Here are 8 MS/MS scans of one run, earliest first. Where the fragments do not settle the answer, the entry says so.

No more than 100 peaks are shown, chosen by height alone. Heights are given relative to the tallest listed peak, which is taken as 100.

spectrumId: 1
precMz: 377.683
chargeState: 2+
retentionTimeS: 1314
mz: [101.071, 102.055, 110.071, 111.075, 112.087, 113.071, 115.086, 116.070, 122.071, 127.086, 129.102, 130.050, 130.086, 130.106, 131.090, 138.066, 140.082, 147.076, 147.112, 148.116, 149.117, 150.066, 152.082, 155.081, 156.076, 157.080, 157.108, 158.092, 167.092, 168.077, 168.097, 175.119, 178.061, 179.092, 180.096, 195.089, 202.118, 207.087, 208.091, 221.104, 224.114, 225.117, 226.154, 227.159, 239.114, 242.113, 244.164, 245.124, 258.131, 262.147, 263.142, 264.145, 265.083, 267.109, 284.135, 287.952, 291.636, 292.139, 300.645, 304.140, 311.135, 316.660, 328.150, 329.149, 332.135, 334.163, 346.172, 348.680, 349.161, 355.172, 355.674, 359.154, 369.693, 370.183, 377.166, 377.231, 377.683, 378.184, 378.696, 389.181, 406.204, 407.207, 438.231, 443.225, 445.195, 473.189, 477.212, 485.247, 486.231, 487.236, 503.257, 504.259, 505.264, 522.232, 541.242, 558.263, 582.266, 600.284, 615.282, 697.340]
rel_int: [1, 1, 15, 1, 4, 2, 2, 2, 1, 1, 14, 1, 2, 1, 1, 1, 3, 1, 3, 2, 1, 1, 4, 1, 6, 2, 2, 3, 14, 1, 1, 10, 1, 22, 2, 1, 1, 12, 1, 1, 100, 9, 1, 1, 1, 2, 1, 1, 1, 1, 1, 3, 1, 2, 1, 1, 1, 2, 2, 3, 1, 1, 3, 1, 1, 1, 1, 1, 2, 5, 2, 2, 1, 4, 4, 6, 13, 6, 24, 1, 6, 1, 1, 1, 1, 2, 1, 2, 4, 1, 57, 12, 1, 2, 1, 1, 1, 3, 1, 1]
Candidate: (cam)-GHPGSSR (very weak); or GH(cam)PGSSR (very weak)
Same sequence; the site is what is uncertain.
Measured neutral mass: 753.351 Da
Fragment assignments for the leading candidate:
- 224.11: a2
- 503.26: y5
- 110.07: Imm-H
- 377.68: parent^2
- 504.26: y5+i
- 175.12: y1
- 225.12: a2+i
- 378.18: parent^2+i
- 406.20: y4
- 486.23: y5-NH3
- 112.09: Imm-R-NH3
- 158.09: y1-NH3
- 485.25: y5-H2O
- 157.11: y1-H2O
- 292.14: internal HPG
- 349.16: b3
- 242.11: internal PGS
- 505.26: y5+2i
- 245.12: y2-NH3
- 155.08: internal PG
- 262.15: y2
- 111.08: Imm-H+i
- 407.21: y4+i
- 127.09: internal PG-CO
- 389.18: y4-NH3
- 487.24: y5-NH3+i

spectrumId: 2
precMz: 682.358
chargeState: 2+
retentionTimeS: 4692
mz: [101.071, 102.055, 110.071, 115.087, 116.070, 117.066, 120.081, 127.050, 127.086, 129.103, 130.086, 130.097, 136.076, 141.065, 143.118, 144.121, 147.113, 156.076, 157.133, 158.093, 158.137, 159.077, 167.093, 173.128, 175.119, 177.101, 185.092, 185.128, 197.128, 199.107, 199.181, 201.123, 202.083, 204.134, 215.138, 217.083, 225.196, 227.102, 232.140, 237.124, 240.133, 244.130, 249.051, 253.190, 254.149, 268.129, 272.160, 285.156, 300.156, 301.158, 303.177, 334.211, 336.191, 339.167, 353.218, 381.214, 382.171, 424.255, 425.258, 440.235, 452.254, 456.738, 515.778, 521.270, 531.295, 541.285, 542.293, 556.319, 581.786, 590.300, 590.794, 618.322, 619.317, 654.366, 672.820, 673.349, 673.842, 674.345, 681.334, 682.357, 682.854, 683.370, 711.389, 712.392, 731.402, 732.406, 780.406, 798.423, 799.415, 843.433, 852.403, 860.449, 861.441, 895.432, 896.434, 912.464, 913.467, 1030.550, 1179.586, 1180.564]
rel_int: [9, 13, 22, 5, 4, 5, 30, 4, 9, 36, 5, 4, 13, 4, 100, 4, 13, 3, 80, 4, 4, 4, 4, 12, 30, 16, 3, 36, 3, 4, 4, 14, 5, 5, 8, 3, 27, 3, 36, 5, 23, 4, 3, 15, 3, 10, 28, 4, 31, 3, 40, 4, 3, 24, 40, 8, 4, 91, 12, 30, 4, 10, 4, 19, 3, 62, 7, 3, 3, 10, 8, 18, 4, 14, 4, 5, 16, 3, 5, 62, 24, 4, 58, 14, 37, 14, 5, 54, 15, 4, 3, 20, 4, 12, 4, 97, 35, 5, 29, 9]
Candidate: ALD(-h2o)GINSGITHAGR (weak)
Measured neutral mass: 1362.701 Da
Fragment assignments:
- 912.46: y9
- 424.26: a5
- 157.13: a2
- 682.36: parent^2
- 541.29: y5
- 711.39: y7
- 798.42: y8
- 303.18: y3
- 185.13: b2
- 232.14: y2
- 913.47: y9+i
- 175.12: y1
- 440.24: y4
- 1179.59: y12
- 272.16: internal GIT
- 339.17: b4
- 682.85: parent^2+i
- 110.07: Imm-H
- 673.84: parent-NH3^2
- 654.37: y6
- 712.39: y7+i
- 425.26: a5+i
- 895.43: y9-NH3
- 590.30: y12^2
- 456.74: y9^2
- 268.13: internal LD(-h2o)G
- 215.14: internal IT
- 381.21: internal LD(-h2o)GI
- 542.29: y5+i
- 202.08: internal NS
- 673.35: parent-H2O^2
- 780.41: y8-H2O
- 158.09: y1-NH3
- 158.14: a2+i
- 285.16: internal GIN
- 382.17: internal D(-h2o)GIN
- 452.25: b5
- 896.43: y9-NH3+i
- 254.15: a3
- 197.13: internal IT-H2O
- 581.79: y12-NH3^2
- 674.35: parent-NH3^2+i

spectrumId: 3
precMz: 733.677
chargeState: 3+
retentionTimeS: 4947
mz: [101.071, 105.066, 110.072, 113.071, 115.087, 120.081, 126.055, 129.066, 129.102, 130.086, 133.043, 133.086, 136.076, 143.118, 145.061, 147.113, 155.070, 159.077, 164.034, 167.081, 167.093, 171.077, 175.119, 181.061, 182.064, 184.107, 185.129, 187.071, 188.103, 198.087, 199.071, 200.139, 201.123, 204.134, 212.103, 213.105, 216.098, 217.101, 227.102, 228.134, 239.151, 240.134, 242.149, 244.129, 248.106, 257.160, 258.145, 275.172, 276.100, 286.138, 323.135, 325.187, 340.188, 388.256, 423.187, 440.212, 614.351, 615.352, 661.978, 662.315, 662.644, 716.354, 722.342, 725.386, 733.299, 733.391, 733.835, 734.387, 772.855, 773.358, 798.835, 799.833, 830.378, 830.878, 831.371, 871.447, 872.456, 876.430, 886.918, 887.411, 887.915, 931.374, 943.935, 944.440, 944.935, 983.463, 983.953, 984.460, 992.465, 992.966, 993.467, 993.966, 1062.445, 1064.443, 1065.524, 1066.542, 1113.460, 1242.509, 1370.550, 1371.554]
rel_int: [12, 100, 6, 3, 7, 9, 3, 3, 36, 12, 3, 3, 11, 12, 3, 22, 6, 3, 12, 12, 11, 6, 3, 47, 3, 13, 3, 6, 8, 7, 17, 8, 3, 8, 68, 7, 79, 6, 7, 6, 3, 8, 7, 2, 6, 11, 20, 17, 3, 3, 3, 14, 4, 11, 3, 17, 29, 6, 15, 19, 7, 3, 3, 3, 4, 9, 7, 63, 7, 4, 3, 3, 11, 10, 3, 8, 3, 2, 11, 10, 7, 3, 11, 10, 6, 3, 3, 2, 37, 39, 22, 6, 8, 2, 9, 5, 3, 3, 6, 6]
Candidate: SQPNLDTC(cam)AFH(cam)EQPELQK (strong)
Mods: carbamidomethylation on C8 and carbamidomethylation on H11; Chemical formula: C93H143N27O33S; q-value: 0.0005; Measured neutral mass: 2198.009 Da
Fragment assignments:
- 216.10: b2
- 992.97: y16^2+i
- 992.47: y16^2
- 129.10: y1-H2O
- 614.35: y5
- 993.47: y16^2+2i
- 147.11: y1
- 258.15: y2-NH3
- 662.32: y16^3+i
- 440.21: internal PNLD
- 199.07: b2-NH3
- 275.17: y2
- 661.98: y16^3
- 325.19: internal PNL
- 130.09: y1-NH3
- 101.07: Imm-Q
- 886.92: y14^2
- 257.16: y2-H2O
- 943.94: y15^2
- 830.38: y13^2
- 388.26: y3
- 830.88: y13^2+i
- 944.44: y15^2+i
- 120.08: Imm-F
- 1065.52: y8
- 871.45: y7
- 188.10: a2
- 662.64: y16^3+2i
- 772.86: y12^2
- 198.09: b2-H2O
- 110.07: Imm-H
- 944.94: y15^2+2i
- 615.35: y5+i
- 217.10: b2+i
- 993.97: y16^2+3i
- 773.36: y12^2+i
- 340.19: internal PEL
- 133.04: Imm-C(cam)
- 725.39: y6-NH3
- 983.46: y16-H2O^2
- 872.46: y7+i
- 722.34: y11^2

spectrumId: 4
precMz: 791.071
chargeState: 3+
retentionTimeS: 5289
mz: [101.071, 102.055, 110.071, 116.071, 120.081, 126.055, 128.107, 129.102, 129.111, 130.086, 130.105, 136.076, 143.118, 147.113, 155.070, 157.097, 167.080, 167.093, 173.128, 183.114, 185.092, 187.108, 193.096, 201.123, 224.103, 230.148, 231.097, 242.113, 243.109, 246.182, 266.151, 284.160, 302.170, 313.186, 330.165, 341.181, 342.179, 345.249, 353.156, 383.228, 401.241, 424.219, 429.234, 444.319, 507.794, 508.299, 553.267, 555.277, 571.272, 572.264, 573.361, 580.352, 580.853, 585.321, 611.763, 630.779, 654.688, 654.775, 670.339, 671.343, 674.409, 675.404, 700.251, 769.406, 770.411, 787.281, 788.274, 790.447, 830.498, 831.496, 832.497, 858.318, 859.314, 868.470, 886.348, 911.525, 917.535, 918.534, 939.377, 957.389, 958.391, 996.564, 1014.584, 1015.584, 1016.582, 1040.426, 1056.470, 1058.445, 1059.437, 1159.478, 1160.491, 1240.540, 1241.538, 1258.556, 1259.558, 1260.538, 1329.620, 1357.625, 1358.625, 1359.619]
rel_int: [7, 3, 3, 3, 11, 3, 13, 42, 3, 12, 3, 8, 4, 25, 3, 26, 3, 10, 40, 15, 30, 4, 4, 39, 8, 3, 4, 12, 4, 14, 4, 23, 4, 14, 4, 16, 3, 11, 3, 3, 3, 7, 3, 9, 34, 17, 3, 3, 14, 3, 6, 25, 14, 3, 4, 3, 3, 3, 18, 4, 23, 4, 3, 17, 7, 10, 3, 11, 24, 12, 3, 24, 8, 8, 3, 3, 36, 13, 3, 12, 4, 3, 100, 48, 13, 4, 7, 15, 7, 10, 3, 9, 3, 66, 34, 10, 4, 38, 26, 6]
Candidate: VTTVASH(cam)TSDSDVPSGVTEVVVK (weak); or VTTVASHTSD(cam)SDVPSGVTEVVVK (very weak)
Same sequence; the site is what is uncertain.
Measured neutral mass: 2370.191 Da
Fragment assignments for the leading candidate:
- 1014.58: y10
- 1258.56: b12
- 1015.58: y10+i
- 129.10: y1-H2O
- 173.13: y3^2
- 201.12: b2
- 1357.63: b13
- 917.54: y9
- 1259.56: b12+i
- 507.79: y10^2
- 185.09: internal PS
- 1358.63: b13+i
- 157.10: internal GV
- 147.11: y1
- 830.50: y8
- 674.41: y6
- 284.16: b3-H2O
- 508.30: y10^2+i
- 341.18: internal VPSG
- 183.11: b2-H2O
- 571.27: internal PSGVTE
- 246.18: y2
- 918.53: y9+i
- 1016.58: y10+2i
- 130.09: y1-NH3
- 831.50: y8+i
- 242.11: internal PSG
- 345.25: y3
- 1240.54: b12-H2O
- 444.32: y4
- 224.10: internal PSG-H2O
- 1359.62: b13+2i
- 573.36: y5
- 330.17: internal VTE
- 1329.62: a13
- 231.10: internal TE
- 302.17: b3
- 1241.54: b12-H2O+i
- 110.07: Imm-H
- 102.06: Imm-E
- 383.23: b4-H2O
- 572.26: b11^2
- 353.16: internal ASH(cam)
- 832.50: y8+2i
- 167.08: internal PS-H2O
- 996.56: y10-H2O
- 130.11: y1-H2O+i
- 401.24: b4
- 429.23: internal VTEV

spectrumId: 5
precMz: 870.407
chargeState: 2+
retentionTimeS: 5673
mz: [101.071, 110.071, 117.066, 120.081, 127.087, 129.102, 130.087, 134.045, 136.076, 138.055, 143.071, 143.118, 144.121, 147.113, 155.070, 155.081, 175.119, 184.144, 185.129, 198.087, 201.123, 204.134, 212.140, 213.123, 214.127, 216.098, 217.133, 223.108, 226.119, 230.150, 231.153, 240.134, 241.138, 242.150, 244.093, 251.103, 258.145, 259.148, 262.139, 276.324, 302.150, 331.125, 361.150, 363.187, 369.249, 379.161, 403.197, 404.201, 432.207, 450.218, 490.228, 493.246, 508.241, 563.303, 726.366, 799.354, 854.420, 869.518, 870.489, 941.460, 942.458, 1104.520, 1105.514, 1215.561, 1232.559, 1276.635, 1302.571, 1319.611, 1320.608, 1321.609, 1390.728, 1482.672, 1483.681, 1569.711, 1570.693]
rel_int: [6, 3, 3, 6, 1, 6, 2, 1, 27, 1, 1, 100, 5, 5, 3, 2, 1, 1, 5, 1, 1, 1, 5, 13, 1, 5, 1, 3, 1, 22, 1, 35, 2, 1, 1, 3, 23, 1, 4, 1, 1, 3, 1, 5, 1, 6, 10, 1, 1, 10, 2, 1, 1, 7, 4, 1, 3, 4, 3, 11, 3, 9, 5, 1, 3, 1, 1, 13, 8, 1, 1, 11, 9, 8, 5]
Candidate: (cam)-ISYSQYSQYLSTDK (strong)
Mods: carbamidomethylation on the N-terminus; Chemical formula: C77H114N18O28; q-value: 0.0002; From protein: Protein-glutamine gamma-glutamyltransferase 5 (TGM5, O43548); Measured neutral mass: 1738.799 Da
Fragment assignments:
- 143.12: a1
- 240.13: b2-H2O
- 136.08: Imm-Y
- 258.15: b2
- 230.15: a2
- 1319.61: y11
- 941.46: y8
- 1482.67: y12
- 450.22: y4
- 403.20: b3-H2O
- 1104.52: y9
- 1483.68: y12+i
- 1569.71: y13
- 1320.61: y11+i
- 563.30: y5
- 129.10: y1-H2O
- 101.07: Imm-Q
- 379.16: internal YSQ
- 147.11: y1
- 144.12: a1+i
- 363.19: y3
- 1105.51: y9+i
- 216.10: internal SQ
- 262.14: y2
- 726.37: y6
- 942.46: y8+i
- 251.10: internal SY
- 223.11: internal SY-CO
- 854.42: y7
- 130.09: y1-NH3
- 490.23: b4-H2O
- 241.14: b2-H2O+i
- 404.20: b3-H2O+i
- 259.15: b2+i
- 1215.56: y10-NH3
- 799.35: b6
- 231.15: a2+i
- 361.15: internal YSQ-H2O
- 198.09: internal SQ-H2O
- 508.24: b4
- 201.12: internal LS
- 1321.61: y11+2i
- 432.21: y4-H2O
- 1302.57: y11-NH3

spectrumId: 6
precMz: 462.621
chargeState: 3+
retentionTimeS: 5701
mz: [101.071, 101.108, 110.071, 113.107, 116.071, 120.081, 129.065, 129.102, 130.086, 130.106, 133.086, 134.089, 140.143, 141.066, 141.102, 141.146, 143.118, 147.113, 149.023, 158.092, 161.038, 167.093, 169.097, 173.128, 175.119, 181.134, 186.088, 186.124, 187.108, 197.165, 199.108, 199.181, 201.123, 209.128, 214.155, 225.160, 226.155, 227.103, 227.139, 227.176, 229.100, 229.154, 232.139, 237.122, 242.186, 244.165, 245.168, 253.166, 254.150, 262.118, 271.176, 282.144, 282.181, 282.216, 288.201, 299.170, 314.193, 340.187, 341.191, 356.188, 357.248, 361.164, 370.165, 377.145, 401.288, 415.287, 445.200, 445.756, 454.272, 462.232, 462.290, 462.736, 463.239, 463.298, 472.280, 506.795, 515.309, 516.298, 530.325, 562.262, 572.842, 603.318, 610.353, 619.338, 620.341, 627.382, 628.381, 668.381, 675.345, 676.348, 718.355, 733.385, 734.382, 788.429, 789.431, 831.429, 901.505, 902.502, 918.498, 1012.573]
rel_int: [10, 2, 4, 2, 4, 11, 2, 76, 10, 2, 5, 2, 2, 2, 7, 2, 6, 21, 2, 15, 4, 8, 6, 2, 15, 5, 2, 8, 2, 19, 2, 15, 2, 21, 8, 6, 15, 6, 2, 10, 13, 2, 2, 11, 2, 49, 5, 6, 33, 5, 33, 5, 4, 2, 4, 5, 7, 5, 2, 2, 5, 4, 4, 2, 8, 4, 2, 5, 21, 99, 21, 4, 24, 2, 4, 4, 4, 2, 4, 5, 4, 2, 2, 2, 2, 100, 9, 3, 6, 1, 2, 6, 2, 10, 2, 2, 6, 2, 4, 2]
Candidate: (cam)-KIIIKNFDIPK (weak); or KIIIK(cam)NFDIPK (very weak)
Same sequence; the site is what is uncertain.
From protein: Prolactin-inducible protein (PIP, P12273); Measured neutral mass: 1384.841 Da
Fragment assignments for the leading candidate:
- 129.10: y1-H2O
- 244.17: y2
- 454.27: y4-H2O
- 147.11: y1
- 226.16: y2-H2O
- 120.08: Imm-F
- 130.09: y1-NH3
- 186.12: b1
- 141.10: b2-H2O^2
- 733.39: y6
- 245.17: y2+i
- 357.25: y3
- 506.80: b8-NH3^2
- 515.31: b8^2
- 472.28: y4
- 282.18: b2-NH3
- 101.11: Imm-K
- 227.14: y2-NH3
- 130.11: y1-H2O+i
- 619.34: y5
- 377.15: internal NFD
- 734.38: y6+i
- 1012.57: b8-NH3

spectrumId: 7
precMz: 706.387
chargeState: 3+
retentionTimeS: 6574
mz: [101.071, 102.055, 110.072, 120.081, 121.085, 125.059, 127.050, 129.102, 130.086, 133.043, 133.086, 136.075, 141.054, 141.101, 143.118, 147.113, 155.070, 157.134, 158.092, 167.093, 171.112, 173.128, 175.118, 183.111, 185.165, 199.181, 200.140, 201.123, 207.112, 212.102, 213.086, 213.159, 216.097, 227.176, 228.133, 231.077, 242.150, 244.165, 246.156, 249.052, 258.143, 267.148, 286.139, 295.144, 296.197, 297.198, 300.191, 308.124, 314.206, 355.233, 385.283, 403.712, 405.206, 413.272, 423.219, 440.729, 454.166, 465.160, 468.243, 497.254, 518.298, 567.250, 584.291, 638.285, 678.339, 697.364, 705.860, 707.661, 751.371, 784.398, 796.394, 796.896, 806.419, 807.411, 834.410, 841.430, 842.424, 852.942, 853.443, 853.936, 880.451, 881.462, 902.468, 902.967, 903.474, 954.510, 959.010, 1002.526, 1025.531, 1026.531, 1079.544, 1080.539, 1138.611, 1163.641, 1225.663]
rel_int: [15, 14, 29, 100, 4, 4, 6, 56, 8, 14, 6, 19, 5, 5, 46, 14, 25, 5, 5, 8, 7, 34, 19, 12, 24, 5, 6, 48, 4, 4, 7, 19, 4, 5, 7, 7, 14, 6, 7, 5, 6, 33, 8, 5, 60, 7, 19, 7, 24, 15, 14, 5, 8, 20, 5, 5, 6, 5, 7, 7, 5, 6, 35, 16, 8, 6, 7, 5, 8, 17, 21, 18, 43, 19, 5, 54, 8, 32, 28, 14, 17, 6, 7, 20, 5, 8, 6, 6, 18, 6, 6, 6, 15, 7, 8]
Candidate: ISLVLGGDHSLAIGSISGH(cam)AR (moderate)
Measured neutral mass: 2116.139 Da
Fragment assignments:
- 296.20: b3-H2O
- 841.43: y8
- 201.12: b2
- 584.29: y5
- 173.13: a2
- 852.94: y17^2
- 110.07: Imm-H
- 853.44: y17^2+i
- 314.21: b3
- 796.39: y16^2
- 413.27: b4
- 300.19: internal SLV
- 175.12: y1
- 1025.53: y10
- 796.90: y16^2+i
- 784.40: y7
- 355.23: internal LAIG
- 1138.61: y11
- 242.15: internal AIG
- 183.11: b2-H2O
- 954.51: y9
- 1225.66: y12
- 902.47: y18^2
- 1163.64: b12
- 228.13: internal LGG
- 497.25: y4
- 246.16: y2
- 297.20: b3-H2O+i
- 1002.53: y20^2
- 1026.53: y10+i
- 959.01: y19^2
- 697.36: y6
- 567.25: y5-NH3
- 258.14: internal IGS
- 158.09: y1-NH3

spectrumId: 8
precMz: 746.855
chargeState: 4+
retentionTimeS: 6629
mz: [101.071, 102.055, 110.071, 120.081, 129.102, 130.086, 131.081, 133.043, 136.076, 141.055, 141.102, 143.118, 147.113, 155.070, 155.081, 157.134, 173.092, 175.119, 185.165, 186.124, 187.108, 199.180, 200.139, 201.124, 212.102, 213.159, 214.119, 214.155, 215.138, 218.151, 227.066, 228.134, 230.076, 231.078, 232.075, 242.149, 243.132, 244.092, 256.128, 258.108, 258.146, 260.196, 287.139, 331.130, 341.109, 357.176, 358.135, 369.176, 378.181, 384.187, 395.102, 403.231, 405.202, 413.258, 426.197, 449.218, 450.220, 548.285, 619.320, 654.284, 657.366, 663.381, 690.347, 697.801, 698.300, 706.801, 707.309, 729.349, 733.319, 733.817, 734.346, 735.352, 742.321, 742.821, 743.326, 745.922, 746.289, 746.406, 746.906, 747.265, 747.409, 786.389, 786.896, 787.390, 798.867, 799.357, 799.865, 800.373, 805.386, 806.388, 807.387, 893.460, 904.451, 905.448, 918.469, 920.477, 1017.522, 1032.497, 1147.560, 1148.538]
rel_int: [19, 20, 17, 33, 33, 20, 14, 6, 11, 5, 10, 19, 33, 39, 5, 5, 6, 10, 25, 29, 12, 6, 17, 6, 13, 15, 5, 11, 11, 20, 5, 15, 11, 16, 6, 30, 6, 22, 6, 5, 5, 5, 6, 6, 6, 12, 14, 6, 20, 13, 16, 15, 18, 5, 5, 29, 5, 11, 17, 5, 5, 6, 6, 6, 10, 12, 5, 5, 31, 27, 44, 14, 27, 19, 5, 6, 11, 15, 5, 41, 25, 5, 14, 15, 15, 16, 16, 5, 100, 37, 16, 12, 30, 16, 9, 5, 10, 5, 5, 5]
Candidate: (cam)-TPGAVNAC(cam)HLSC(cam)SALLQDNIADAVAC(cam)AK (moderate)
Measured neutral mass: 2983.391 Da
Fragment assignments:
- 805.39: y8
- 734.35: y7
- 806.39: y8+i
- 129.10: y1-H2O
- 147.11: y1
- 733.32: b14-H2O^2
- 242.15: internal LQ
- 449.22: y4
- 186.12: internal VN-CO
- 742.32: b14^2
- 733.82: b14-H2O^2+i
- 244.09: internal QD
- 218.15: y2
- 130.09: y1-NH3
- 378.18: y3
- 742.82: b14^2+i
- 101.07: Imm-Q
- 110.07: Imm-H
- 200.14: y2-H2O
- 619.32: y6
- 807.39: y8+2i
- 798.87: b15^2
- 228.13: a2
- 787.39: y15^2+i
- 786.90: y15^2
- 131.08: a1
- 358.14: internal QDN
- 735.35: y7+i
- 384.19: b4
- 357.18: internal LQD
- 706.80: b13^2
- 230.08: internal DN
- 214.16: internal LQ-CO
- 548.29: y5
- 698.30: b13-NH3^2
- 918.47: y9
- 697.80: b13-H2O^2
- 232.08: internal AC(cam)
- 201.12: y2-NH3
- 133.04: Imm-C(cam)
- 256.13: b2
- 450.22: y4+i
- 155.08: internal PG
- 654.28: b12-H2O^2
- 214.12: internal VN
- 743.33: b14^2+2i
- 258.11: internal ADA
- 1032.50: y10
- 707.31: b13^2+i

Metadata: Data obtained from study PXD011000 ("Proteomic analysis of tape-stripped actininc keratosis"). The sample originates from Homo sapiens. Conditions of this sample: material: skin stratum corneum (tape strip); clinical group: normal skin. The digest was prepared with trypsin. MS/MS on Q Exactive, fragmentation by HCD.